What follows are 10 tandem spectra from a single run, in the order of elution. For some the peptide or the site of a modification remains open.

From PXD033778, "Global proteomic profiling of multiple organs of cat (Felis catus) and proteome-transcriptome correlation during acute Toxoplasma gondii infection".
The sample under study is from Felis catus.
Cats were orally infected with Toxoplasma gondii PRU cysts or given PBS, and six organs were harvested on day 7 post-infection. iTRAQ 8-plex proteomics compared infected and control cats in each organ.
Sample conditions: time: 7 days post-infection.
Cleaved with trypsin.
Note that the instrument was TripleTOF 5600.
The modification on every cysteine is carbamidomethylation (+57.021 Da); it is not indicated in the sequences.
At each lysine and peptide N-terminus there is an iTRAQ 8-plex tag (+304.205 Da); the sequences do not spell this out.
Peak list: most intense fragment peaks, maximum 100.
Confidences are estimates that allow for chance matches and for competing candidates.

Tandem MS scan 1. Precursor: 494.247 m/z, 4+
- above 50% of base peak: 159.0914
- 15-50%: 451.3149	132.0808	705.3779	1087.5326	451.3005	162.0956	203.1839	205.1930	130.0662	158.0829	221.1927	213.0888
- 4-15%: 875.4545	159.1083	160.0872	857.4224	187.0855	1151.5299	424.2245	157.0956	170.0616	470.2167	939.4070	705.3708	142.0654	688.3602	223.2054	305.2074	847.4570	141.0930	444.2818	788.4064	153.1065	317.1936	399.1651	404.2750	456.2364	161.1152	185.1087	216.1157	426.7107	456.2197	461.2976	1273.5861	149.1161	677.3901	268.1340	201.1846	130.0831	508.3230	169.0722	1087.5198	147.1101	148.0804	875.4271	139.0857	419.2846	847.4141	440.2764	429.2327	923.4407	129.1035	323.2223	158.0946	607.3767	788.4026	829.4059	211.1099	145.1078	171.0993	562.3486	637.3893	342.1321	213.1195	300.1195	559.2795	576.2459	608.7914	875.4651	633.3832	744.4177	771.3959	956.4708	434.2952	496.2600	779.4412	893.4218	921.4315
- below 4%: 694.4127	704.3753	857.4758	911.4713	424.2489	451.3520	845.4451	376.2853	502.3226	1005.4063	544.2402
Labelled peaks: 159.0914 is imm W, 300.1195 is internal SPD, 426.7107 is b4 2+, 451.3149 is y1, 637.3893 is y2, 677.3901 is a3, 688.3602 is b3-NH3, 694.4127 is y3, 705.3779 is b3, 921.4315 is b5-H2O, 1087.5198 is b7-CH4SO, 1151.5299 is b7, 1273.5861 is b9-CH4SO
Sequences that fit: {"REDM(+15.99)SPDEGWK": 0.99}

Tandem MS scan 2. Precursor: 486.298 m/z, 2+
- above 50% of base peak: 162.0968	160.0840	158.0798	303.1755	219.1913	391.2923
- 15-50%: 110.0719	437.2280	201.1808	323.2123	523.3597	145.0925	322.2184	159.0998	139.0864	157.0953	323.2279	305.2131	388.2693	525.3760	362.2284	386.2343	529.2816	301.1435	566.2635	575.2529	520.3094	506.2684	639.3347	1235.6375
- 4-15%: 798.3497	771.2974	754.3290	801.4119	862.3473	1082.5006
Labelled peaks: -
Sequences that fit: unassigned

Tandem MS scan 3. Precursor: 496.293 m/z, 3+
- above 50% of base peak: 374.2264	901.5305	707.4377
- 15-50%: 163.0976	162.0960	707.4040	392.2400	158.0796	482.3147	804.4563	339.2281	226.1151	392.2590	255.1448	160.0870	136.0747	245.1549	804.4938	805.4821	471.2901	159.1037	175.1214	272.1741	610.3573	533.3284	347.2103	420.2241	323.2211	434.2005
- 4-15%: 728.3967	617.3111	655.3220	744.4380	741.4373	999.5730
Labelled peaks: 175.1214 is y1, 255.1448 is y2-NH3, 272.1741 is y2, 392.2400 is b1, 420.2241 is internal PPPQ, 471.2901 is b2-H2O, 482.3147 is y4, 610.3573 is y5, 707.4377 is y6, 804.4938 is y7, 901.5305 is y8
Sequences that fit: {"SPPPPPQPLPR": 0.90}

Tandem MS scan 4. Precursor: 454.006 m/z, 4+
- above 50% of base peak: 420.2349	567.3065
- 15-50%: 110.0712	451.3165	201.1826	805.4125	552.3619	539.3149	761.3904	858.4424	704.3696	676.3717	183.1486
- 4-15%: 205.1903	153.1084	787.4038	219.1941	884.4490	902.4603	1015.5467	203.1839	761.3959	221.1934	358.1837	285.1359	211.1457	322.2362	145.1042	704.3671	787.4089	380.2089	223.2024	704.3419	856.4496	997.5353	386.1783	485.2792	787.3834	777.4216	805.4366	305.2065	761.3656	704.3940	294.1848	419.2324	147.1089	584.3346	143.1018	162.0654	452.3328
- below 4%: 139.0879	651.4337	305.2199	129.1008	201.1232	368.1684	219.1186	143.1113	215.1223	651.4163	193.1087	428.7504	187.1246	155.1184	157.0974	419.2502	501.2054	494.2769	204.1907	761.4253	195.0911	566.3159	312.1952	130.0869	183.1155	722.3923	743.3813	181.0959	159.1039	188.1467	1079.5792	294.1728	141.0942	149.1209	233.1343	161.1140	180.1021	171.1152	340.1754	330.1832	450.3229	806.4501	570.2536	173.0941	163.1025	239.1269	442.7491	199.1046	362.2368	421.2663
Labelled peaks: 110.0712 is imm H, 201.1232 is internal VT, 285.1359 is internal FH, 368.1684 is internal FHT-H2O, 386.1783 is internal FHT, 420.2349 is b1, 451.3165 is y1, 539.3149 is a2, 552.3619 is y2, 567.3065 is b2, 651.4337 is y3, 676.3717 is a3, 704.3671 is b3, 777.4216 is a4, 787.4038 is b4-H2O, 805.4125 is b4, 884.4490 is b5-H2O, 902.4603 is b5, 997.5353 is b6-H2O, 1015.5467 is b6
Sequences that fit: {"DFHTPIM(+15.99)VTK": 0.99}

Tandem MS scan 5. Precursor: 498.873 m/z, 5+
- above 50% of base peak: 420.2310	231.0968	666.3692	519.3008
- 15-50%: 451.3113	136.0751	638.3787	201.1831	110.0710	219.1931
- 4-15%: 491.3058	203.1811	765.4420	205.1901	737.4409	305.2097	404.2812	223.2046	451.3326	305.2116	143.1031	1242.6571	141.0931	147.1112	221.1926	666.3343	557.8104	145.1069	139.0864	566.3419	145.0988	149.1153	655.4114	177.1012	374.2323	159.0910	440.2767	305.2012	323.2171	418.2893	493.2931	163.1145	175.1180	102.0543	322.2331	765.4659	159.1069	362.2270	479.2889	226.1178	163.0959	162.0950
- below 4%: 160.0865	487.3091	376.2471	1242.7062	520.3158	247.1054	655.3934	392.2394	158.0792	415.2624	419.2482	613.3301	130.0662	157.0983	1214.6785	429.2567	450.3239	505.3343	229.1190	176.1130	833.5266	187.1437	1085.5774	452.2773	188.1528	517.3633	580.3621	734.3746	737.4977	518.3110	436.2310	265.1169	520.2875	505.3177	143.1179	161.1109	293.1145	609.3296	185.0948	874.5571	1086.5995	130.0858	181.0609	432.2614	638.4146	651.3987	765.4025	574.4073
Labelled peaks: 102.0543 is imm E, 136.0751 is imm Y, 305.2116 is cleaved tag, 418.2893 is b1, 429.2567 is b5 2+, 451.3113 is y1, 493.2931 is b6 2+, 557.8104 is b7 2+, 574.4073 is b2, 613.3301 is b8-NH3 2+, 638.3787 is y3-NH3, 655.4114 is y3, 1214.6785 is a8, 1242.6571 is b8
Sequences that fit: {"IRPGEQEQYESTIGFK": 0.90}

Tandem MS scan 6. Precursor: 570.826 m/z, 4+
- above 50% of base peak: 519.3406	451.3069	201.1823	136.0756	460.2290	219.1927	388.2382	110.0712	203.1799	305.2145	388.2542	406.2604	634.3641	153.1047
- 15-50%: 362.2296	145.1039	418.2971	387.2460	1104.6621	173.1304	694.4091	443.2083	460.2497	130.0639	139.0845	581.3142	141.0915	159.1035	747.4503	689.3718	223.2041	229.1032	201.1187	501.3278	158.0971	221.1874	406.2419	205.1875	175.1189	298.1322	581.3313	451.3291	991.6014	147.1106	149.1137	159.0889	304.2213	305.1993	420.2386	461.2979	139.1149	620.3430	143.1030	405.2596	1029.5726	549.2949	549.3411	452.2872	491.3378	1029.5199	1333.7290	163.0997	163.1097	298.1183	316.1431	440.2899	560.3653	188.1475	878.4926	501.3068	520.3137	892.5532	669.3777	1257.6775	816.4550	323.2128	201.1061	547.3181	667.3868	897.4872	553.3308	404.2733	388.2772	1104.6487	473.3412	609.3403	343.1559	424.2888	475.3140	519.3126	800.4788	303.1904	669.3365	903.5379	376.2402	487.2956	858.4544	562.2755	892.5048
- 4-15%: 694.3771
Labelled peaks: 175.1189 is y1, 305.2145 is cleaved tag, 406.2604 is b1, 443.2083 is y4-NH3, 460.2290 is y4, 501.3278 is b2-H2O, 519.3406 is b2, 667.3868 is y9 2+, 747.4503 is b4, 816.4550 is b5-H2O, 991.6014 is y6
Sequences that fit: {"TIPMSINDIVKPGMR": 0.90}

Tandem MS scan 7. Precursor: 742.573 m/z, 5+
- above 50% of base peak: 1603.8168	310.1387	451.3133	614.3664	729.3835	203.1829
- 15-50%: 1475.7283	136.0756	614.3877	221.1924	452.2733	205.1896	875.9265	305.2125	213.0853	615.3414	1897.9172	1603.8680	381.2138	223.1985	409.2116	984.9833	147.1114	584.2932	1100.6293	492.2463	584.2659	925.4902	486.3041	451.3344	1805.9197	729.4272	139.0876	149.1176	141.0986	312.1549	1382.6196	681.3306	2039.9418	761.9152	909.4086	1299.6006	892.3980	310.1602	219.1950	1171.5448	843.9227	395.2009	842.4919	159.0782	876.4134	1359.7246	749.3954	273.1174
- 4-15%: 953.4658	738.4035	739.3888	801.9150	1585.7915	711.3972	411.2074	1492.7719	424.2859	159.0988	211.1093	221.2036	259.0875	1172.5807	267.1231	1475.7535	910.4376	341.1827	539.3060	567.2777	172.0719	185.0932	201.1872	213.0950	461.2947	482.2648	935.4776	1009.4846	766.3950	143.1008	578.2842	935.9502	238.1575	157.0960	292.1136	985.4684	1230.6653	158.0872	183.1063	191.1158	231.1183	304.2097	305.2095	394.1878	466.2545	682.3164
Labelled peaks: 136.0756 is imm Y, 273.1174 is internal TGN, 305.2095 is cleaved tag, 310.1387 is internal PPD, 312.1549 is internal PDV, 424.2859 is a1, 451.3133 is y1, 452.2733 is b1, 486.3041 is b3 2+, 539.3060 is b2, 567.2777 is internal PPDVTG, 584.2659 is internal PDVTGN, 614.3877 is y2, 615.3414 is b5 2+, 711.3972 is y3-H2O, 729.3835 is b7-H2O 2+, 761.9152 is y11 2+, 842.4919 is y4, 875.9265 is b9 2+, 984.9833 is b11 2+, 1100.6293 is b4, 1475.7535 is b7, 1585.7915 is y22 2+, 1603.8168 is b8, 1897.9172 is b10
Sequences that fit: {"FSKEEMDQM(+15.99)FAAFPPDVTGNLDYK": 0.98}

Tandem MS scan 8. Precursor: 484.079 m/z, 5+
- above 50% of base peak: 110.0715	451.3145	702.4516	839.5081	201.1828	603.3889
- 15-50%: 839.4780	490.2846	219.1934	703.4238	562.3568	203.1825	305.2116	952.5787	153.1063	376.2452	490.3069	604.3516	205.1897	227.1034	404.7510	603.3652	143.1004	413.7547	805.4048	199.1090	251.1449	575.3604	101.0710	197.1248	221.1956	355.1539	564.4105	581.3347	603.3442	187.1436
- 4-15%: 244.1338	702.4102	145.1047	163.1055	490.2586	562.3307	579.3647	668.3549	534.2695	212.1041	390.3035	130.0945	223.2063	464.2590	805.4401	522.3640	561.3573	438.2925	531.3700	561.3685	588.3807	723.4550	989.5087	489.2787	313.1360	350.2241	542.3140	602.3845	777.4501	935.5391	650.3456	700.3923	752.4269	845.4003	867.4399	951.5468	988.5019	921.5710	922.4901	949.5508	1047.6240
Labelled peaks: 101.0710 is imm Q, 110.0715 is imm H, 305.2116 is cleaved tag, 376.2452 is b1, 451.3145 is y1, 464.2590 is internal NIVH, 490.2846 is b2, 542.3140 is b7 2+, 561.3573 is y2-H2O, 579.3647 is y2, 603.3652 is b3, 839.5081 is b5, 935.5391 is b6-NH3, 949.5508 is y5, 952.5787 is b6
Sequences that fit: {"ANIVHLMLSSPEQIQK": 0.99}

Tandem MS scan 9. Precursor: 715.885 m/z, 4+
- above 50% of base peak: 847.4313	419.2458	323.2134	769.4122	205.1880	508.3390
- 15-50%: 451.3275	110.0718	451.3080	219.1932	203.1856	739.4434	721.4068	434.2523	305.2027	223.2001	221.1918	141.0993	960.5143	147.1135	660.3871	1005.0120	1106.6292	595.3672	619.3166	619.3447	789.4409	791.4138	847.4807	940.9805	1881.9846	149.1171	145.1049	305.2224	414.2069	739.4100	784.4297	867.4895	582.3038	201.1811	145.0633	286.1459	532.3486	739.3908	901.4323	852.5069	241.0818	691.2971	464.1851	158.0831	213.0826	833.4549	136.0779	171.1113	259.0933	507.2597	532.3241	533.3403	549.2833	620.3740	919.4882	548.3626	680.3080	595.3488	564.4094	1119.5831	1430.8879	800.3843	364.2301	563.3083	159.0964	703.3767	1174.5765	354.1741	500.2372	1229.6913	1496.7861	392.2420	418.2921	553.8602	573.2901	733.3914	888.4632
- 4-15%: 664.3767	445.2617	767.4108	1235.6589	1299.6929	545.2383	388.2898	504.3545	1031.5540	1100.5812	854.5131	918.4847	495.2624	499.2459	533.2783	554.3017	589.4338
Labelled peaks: -
Sequences that fit: unidentified

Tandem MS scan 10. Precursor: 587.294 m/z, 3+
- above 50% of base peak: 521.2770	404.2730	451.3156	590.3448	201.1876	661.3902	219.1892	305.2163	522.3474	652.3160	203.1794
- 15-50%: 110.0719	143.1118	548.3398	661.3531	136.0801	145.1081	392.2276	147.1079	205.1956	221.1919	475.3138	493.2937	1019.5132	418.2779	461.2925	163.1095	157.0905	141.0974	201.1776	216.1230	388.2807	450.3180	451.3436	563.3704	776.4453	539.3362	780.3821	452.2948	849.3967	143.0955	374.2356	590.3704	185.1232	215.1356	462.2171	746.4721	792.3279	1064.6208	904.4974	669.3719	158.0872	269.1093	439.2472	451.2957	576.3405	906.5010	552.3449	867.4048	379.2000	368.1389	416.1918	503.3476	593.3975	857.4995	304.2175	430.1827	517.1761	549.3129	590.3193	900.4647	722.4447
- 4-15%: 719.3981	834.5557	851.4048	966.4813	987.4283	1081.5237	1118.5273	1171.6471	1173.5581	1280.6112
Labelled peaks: -
Sequences that fit: unassigned